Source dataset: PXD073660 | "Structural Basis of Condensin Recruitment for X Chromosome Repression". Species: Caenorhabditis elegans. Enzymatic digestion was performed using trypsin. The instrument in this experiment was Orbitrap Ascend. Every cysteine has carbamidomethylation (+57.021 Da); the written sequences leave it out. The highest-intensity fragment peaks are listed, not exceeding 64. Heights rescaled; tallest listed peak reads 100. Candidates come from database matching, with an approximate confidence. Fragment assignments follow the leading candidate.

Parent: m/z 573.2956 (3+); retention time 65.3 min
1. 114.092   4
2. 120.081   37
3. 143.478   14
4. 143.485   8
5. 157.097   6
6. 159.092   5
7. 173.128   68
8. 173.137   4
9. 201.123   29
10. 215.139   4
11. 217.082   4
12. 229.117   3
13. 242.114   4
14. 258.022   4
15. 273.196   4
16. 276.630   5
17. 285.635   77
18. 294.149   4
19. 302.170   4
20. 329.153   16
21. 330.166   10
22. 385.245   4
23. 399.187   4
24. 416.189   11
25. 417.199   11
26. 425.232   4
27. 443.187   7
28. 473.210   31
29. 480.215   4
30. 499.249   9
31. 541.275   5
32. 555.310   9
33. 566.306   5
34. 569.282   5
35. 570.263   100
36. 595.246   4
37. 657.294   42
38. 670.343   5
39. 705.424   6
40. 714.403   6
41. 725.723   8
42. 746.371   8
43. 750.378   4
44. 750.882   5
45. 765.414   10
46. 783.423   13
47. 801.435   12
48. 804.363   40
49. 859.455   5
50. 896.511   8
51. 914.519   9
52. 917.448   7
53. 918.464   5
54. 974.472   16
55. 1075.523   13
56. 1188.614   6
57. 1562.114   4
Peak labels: {"y3": 329.15, "y4": 416.19, "y5": 473.21, "y6": 570.26, "y6^2": 285.64, "y7": 657.29, "y8": 804.36, "y9": 917.45, "y10": 974.47, "y11": 1075.52, "b2": 201.12, "b3": 302.17, "b4": 417.20, "b8": 801.44, "b9": 914.52, "y6-H2O^2": 276.63, "y15-H2O^2": 750.38, "b4-H2O": 399.19, "b8-H2O": 783.42, "b9-H2O": 896.51, "a2": 173.13, "int IT": 215.14, "int TD": 217.08, "int DI": 229.12, "int SPG": 242.11, "int ITD": 330.17, "int ILTG": 385.25, "F immonium": 120.08, "y15-H2O^2 iso1": 750.88}
Top hit: SITDILTGLFSPGSGN(-nh3)R [70%]
Measured neutral mass: 1716.865 Da